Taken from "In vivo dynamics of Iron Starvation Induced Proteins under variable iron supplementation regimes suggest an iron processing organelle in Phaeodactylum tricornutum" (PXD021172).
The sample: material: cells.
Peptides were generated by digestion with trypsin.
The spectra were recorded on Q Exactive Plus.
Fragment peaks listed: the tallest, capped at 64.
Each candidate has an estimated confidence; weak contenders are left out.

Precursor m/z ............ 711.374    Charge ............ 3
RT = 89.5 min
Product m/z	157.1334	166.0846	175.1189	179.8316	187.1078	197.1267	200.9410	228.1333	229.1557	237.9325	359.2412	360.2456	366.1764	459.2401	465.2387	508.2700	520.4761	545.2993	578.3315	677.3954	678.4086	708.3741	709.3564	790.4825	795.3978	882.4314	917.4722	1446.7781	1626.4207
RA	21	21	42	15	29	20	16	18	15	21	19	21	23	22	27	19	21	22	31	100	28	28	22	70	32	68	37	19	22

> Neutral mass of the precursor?
First m/z − 1.00728, then × 3: 2131.100 Da.

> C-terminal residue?
Arginine, R.

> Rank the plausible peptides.
DLHVLVILTDMSSYADALR
Match confidence: high, 99%

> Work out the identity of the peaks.
  175.12 y1
  359.24 y3
  545.30 y5
  708.37 y6
  795.40 y7
  882.43 y8
  366.18 b3
  465.24 b4
  578.33 b5
  677.40 b6
  790.48 b7